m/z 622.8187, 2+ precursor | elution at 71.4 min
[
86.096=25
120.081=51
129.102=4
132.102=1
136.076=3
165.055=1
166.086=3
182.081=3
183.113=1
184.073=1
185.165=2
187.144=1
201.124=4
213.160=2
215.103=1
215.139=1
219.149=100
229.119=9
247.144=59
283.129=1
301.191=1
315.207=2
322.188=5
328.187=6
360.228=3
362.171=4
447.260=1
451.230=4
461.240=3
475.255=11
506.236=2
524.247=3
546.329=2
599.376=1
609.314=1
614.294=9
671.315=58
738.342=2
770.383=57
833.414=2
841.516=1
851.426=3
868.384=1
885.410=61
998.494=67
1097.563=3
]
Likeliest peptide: FVIDVGYERF 99%
Mods: none
Molecular formula: C60H85N13O16
Precursor mass error: -0.7 ppm
Bonds covered: 9 of 9
Neutral mass: 1243.623 Da
Stretches of unproven order: none
Peak annotations:
166.086: y1
322.188: y2
451.230: y3
614.294: y4
671.315: y5
770.383: y6
885.410: y7
998.494: y8
1097.563: y9
247.144: b2
360.228: b3
475.255: b4
868.384: y7-NH3
219.149: a2
447.260: a4
185.165: int VI-CO
201.124: int ID-CO
213.160: int VI
215.103: int DV
229.119: int ID
328.187: int VID
506.236: int GYER
86.096: imm(L/I)
120.081: imm(F)
136.076: imm(Y)

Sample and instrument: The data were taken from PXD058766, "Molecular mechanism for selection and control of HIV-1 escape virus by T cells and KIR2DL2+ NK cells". The study covers Homo sapiens and Human immunodeficiency virus 1. No protease digestion was performed before the peptides were measured. The mass spectrometer used for acquisition was Q Exactive HF.